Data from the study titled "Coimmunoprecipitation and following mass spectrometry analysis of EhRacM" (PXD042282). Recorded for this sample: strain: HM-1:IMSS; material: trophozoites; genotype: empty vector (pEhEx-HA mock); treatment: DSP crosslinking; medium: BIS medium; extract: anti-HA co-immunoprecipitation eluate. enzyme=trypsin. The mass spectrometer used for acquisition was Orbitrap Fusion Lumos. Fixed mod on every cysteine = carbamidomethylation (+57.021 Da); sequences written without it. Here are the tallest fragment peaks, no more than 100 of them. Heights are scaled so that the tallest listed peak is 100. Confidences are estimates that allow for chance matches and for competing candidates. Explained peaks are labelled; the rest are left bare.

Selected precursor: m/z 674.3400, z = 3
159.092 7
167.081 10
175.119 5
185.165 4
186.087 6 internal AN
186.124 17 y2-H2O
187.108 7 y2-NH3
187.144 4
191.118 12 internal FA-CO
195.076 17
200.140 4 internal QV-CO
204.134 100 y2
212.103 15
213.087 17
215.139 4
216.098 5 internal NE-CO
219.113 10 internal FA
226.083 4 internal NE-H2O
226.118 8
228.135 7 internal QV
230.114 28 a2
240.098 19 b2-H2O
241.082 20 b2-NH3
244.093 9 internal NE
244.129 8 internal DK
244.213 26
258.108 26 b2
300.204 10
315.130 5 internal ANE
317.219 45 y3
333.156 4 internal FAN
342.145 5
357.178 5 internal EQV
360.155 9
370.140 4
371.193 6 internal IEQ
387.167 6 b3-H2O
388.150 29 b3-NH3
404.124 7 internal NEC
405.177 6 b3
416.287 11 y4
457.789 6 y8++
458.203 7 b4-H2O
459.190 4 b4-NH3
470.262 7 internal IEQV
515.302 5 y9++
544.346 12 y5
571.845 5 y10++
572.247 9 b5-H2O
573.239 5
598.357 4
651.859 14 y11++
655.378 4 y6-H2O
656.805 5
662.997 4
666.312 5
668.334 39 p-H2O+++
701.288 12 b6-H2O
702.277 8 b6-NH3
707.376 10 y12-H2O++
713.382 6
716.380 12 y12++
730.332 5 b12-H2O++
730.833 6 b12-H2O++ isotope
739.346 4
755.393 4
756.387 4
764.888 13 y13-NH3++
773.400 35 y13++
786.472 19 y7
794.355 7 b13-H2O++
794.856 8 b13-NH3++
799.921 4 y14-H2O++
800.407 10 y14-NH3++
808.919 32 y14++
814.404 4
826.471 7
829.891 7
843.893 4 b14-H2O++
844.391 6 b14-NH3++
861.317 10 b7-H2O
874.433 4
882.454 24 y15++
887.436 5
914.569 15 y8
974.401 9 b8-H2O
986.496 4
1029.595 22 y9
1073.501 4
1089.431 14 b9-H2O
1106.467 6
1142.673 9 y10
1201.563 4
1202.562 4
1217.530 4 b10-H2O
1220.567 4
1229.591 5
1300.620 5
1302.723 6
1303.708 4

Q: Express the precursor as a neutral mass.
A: The neutral mass is 2019.998 Da, from (m/z − 1.00728) × 3.

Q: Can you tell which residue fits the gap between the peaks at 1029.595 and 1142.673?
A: A residue mass of 113.084, that of leucine or isoleucine (L/I), matches the observed gap of 113.078.

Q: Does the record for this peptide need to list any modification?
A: None.

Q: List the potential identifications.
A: QEFANECLDKIEQVIGK
Match confidence: secure, 99%

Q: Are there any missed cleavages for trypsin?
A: 1 skipped, after K10.